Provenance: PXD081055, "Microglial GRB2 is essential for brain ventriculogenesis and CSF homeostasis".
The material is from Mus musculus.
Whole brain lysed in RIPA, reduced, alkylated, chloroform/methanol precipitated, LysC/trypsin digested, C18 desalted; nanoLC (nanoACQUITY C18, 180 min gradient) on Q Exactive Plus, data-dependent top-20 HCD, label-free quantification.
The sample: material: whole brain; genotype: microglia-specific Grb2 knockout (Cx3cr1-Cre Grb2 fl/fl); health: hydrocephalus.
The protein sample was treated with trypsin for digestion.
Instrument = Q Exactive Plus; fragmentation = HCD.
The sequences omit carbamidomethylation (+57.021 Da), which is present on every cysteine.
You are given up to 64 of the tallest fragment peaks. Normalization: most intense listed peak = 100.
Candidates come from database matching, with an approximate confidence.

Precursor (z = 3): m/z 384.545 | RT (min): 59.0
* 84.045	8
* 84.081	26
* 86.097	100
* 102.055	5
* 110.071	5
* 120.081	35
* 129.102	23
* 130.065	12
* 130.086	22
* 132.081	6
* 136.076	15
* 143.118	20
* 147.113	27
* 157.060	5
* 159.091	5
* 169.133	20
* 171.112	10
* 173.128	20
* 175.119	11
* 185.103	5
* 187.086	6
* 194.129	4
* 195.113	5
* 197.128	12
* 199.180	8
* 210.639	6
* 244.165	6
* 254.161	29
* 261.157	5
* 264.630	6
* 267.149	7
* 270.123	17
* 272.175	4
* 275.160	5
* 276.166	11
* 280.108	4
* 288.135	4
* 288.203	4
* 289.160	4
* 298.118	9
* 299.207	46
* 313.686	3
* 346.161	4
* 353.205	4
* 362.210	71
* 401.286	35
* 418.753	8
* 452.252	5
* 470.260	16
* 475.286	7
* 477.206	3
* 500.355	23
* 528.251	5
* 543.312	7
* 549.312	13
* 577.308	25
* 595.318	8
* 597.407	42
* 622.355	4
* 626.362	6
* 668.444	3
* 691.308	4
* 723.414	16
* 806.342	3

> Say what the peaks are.
84.045 → E-H2O immonium
84.081 → K-NH3 immonium
86.097 → L/I immonium
102.055 → a1
129.102 → y1-H2O
130.086 → y1-NH3
147.113 → y1
159.091 → W immonium
288.135 → a2
298.118 → b2-H2O
313.686 → y5^2+
353.205 → y6-H2O^2+
362.210 → y6^2+
418.753 → y7^2+
452.252 → y4-H2O
470.260 → y4
577.308 → int. PRPPE
626.362 → y5
723.414 → y6

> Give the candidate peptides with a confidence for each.
EWIPRPPEK (secure, 99%)

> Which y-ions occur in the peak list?
y1, y4, y5, y6 and y7.

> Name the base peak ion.
m/z 86.097 is assigned as L/I immonium, that is, the immonium ion of leucine or isoleucine.

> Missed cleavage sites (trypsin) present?
Zero missed sites.